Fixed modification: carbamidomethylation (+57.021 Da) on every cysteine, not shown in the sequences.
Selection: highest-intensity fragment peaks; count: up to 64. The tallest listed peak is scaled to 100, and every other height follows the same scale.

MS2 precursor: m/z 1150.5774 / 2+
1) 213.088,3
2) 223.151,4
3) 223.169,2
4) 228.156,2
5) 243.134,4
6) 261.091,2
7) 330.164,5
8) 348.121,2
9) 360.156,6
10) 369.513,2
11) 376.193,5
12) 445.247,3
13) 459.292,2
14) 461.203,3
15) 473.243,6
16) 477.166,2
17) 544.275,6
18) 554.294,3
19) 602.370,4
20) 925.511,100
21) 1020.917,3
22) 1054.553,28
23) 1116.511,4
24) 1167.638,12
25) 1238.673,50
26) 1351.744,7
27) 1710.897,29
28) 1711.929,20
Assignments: y4 = 376.19; y6 +LI = 602.37; y9 +PPE = 925.51; y10 +E = 1054.55; y11 +I = 1167.64; y12 +A = 1238.67; y13 +I = 1351.74; y16 +PDF = 1710.90; b3 +ISE = 330.16; b4 +M = 461.20; internal-PD = 213.09; internal-IE = 243.13; internal-EM = 261.09; internal-SEM = 348.12; internal-PDF = 360.16; internal-PDFI = 473.24; internal-SEME = 477.17; internal-PDFIA = 544.28
Peptide candidates:
1) ISEMEPDFIAIEPPELIGSGR	99%
Monoisotopic mass: 2299.1406 Da
Mass error: -0.2 ppm
Intensity explained: 86%
Bonds covered: 10 of 20
Measured neutral mass: 2299.140 Da
Residues whose order the peaks leave open: I1-E3, P6-F8, P13-E15, G18-R21

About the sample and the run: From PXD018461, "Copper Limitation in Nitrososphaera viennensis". This sample is of Nitrososphaera viennensis EN76 origin. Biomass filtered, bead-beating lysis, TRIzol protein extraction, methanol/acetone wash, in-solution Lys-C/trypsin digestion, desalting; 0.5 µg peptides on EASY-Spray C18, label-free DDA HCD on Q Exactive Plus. Protease: trypsin. Measurements were performed with Q Exactive Plus as the instrument. Where isotope peaks gave a fragment's charge, it was converted to its singly charged m/z.